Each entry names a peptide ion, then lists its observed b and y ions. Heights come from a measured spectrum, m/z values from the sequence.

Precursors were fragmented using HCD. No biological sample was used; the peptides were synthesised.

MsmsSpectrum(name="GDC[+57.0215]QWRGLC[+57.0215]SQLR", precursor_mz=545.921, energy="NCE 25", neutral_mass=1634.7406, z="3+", mz=[588.31,732.35,652.34,663.32,495.27,503.29,333.09,833.43,173.06,332.17,487.22,175.12,402.17,416.26,461.14,288.20], intensity=[100,80,78,46,37,28,20,15,14,9,9,8,5,4,4,3], assignment=["y9++","y11++","y10++","y5+","y8++","y4+","b3+","y7+","b2+","y5++","b8++","y1+","b6++","y3+","b4+","y2+"])

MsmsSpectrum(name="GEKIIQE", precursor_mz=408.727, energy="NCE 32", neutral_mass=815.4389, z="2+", mz=[428.25,148.06,541.33,315.17,630.38,187.07,276.12,315.69,389.20,669.39,335.20], intensity=[100,57,31,25,19,16,8,4,4,4,3], assignment=["b4+","y1+","b5+","b3+","y5+","b2+","y2+","y5++","y3+","b6+","b6++"])

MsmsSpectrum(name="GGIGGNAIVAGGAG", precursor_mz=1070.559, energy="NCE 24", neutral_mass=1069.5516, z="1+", mz=[810.45,739.41,995.53,640.34,924.49,867.47,527.26,843.43,431.22,544.31,615.35,456.22], intensity=[100,88,86,49,34,32,26,14,13,13,11,9], assignment=["b10+","b9+","b13+","b8+","b12+","b11+","b7+","y11+","y6+","y7+","y8+","b6+"])

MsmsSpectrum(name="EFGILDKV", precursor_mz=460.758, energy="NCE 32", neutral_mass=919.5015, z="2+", mz=[474.29,246.18,361.21,644.40,277.12,118.09,402.22,334.14,587.38,791.47], intensity=[100,62,58,51,42,21,11,7,5,5], assignment=["y4+","y2+","y3+","y6+","b2+","y1+","b7++","b3+","y5+","y7+"])

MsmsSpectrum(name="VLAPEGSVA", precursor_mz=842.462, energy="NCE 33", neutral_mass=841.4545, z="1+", mz=[559.27,630.31,213.16,284.20,654.35,189.12,381.25,333.18,462.22,567.31,753.41,510.29], intensity=[100,25,19,9,5,4,4,3,3,2,2,1], assignment=["y6+","y7+","b2+","b3+","b7+","y2+","b4+","y4+","y5+","b6+","b8+","b5+"])

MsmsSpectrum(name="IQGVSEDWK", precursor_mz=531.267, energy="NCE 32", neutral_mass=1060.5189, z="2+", mz=[820.38,333.19,664.29,242.15,448.22,299.17,948.44,147.11,577.26,763.36,474.72,398.24], intensity=[100,52,32,30,13,11,9,8,7,6,3,2], assignment=["y7+","y2+","y5+","b2+","y3+","b3+","y8+","y1+","y4+","y6+","y8++","b4+"])

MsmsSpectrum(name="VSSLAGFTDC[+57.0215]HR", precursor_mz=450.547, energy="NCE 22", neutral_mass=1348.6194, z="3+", mz=[625.78,582.27,482.21,446.69,187.11,538.75,892.37,688.28,963.41,587.24,835.35,418.18,472.21,175.12,344.65,236.61,312.18,274.14], intensity=[100,86,50,25,22,17,16,13,10,7,5,4,4,3,3,2,2,1], assignment=["y11++","y10++","y8++","y7++","b2+","y9++","y7+","y5+","y8+","y4+","y6+","y6++","y3+","y1+","y5++","y3++","y2+","b3+"])

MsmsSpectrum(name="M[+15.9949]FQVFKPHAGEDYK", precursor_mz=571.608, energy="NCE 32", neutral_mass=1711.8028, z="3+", mz=[310.18,916.42,147.11,423.17,295.11,702.32,645.83,458.71,682.30,709.86,596.29,611.27,819.36,522.76,783.39,522.24,1191.58,410.19,425.20,1044.51,447.73,1290.65,669.31,516.26,551.78,894.45], intensity=[100,56,27,25,23,22,20,19,18,14,12,11,11,10,9,7,6,5,4,4,3,3,2,1,1,1], assignment=["y2+","y8+","y1+","b3+","b2+","b12++","y11++","y8++","y6+","y12++","y10++","y5+","y7+","y9++","y13++","b4+","y10+","y7++","y3+","y9+","b7++","y11+","b5+","b8++","b9++","b7+"])

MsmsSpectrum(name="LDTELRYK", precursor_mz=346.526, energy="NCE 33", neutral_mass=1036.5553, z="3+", mz=[579.36,708.40,147.11,466.28,310.18,405.23,290.18,462.74,809.45,229.12,354.71], intensity=[100,86,81,30,11,10,7,7,6,5,4], assignment=["y4+","y5+","y1+","y3+","y2+","y6++","y4++","y7++","y6+","b2+","y5++"])

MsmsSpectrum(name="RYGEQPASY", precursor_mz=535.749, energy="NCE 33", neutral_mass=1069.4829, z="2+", mz=[634.29,182.08,269.11,802.38,506.24,889.42,317.65,437.20,366.18,320.17,377.19,401.70,445.21,731.35,340.15], intensity=[100,37,35,31,26,13,11,10,5,2,2,2,2,2,1], assignment=["b5+","y1+","y2+","b7+","b4+","b8+","b5++","y4+","b6++","b2+","b3+","b7++","b8++","b6+","y3+"])

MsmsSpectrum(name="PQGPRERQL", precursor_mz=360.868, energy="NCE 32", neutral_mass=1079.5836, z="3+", mz=[492.27,428.24,475.25,545.30,416.26,226.12,132.10,283.14,333.17,399.73,411.22,665.34,380.19,260.16,821.44], intensity=[100,54,11,11,9,8,5,4,4,4,4,3,2,1,1], assignment=["y8++","y7++","b8++","y4+","y3+","b2+","y1+","b3+","b6++","y6++","b7++","b6+","b4+","y2+","b7+"])

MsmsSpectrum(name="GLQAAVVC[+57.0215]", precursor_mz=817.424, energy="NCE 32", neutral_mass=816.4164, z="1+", mz=[441.25,370.21,299.17,540.31,278.12,179.05,171.11,639.38,377.19,448.22,519.26], intensity=[100,69,66,61,36,27,19,7,4,4,1], assignment=["b5+","b4+","b3+","b6+","y2+","y1+","b2+","b7+","y3+","y4+","y5+"])